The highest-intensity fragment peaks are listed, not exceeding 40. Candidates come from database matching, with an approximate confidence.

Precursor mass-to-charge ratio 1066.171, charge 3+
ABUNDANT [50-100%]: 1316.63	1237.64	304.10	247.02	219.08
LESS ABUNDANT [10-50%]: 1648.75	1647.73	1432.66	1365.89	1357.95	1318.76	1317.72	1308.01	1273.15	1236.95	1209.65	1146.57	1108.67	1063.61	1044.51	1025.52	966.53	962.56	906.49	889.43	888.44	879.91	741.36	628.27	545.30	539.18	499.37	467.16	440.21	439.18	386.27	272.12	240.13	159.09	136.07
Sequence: M(ox)VGYVSAGTVEYLYSEDGSFHFLELNPR
P(correct): 99%
Chemical formula: C145H210N34O46S | Calculated monoisotopic mass: 3195.4859 Da | Bond coverage: 15 of 27 | Species: Xenopus laevis | Residues the ladder does not order: M1-V2, V5-A7, G8-V10, E11-Y12, L13-Y14, S15-D17, G18-F20, P27-R28
Assigned peaks:
136.07 → imm(Y)
219.08 → a2
247.02 → b2
272.12 → y2
304.10 → b3
386.27 → y3
439.18 → a4
467.16 → b4
499.37 → y4
628.27 → y5
741.36 → y6
888.44 → y7
962.56 → y16^2+
1025.52 → y8
1108.67 → y18^2+
1236.95 → y21^2+
1316.63 → y11
1317.72 → y11 isotope
1365.89 → y24^2+
1647.73 → y14
1648.75 → y14 isotope

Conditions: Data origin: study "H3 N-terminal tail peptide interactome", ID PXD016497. Origin (species): Xenopus laevis. Sample details: material: egg extract; extract: biotinylated H3.3 N-terminal tail peptide pull-down, streptavidin beads. Protease used: trypsin. Setup: Orbitrap Fusion, HCD. Fragment m/z values are accurate only to about 0.5.